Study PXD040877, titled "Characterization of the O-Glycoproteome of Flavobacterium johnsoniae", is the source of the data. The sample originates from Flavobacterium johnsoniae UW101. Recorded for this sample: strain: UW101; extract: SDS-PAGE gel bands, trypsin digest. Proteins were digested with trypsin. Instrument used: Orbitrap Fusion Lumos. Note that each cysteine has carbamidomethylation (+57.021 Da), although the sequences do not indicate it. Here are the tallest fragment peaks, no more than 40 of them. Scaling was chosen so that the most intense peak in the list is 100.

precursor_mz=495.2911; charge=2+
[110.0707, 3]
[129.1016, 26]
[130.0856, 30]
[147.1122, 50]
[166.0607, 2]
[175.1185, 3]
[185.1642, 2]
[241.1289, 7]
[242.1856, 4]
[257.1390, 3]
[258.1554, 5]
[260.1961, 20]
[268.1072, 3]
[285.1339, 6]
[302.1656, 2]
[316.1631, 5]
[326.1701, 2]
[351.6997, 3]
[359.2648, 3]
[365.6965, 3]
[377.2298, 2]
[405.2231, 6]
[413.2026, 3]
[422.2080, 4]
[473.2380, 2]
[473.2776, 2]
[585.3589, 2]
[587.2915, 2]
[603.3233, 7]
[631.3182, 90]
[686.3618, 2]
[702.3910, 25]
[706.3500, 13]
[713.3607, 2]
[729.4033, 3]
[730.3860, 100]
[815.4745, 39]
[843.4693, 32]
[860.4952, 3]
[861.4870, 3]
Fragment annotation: [(147.1122, "y1 +K"), (260.1961, "y2 +I"), (359.2648, "y3 +V"), (585.3589, "y5 +PE"), (258.1554, "b2 +TR"), (405.2231, "b3 +F"), (631.3182, "b5 +PE"), (316.1631, "b5++"), (730.3860, "b6 +V"), (365.6965, "b6++"), (843.4693, "b7 +I"), (129.1016, "y1-H2O"), (130.0856, "y1-NH3"), (242.1856, "y2-H2O"), (241.1289, "b2-NH3"), (713.3607, "b6-NH3"), (377.2298, "a3"), (603.3233, "a5"), (702.3910, "a6"), (815.4745, "a7"), (326.1701, "int(PEV)"), (473.2380, "int(FPEV)")]
Proposed peptide: TRFPEVIK, 99%
Modified residues: none
Molecular formula: C46H76N12O12
Precursor error: -2.9 ppm
Bonds covered: 5 of 7
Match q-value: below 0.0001
Source protein: Heavy metal efflux pump, CzcA family (Fjoh_4462, A5FBE9)
Location: 602-609
Organism: Flavobacterium johnsoniae
Stretches of unproven order: T1-R2, P4-E5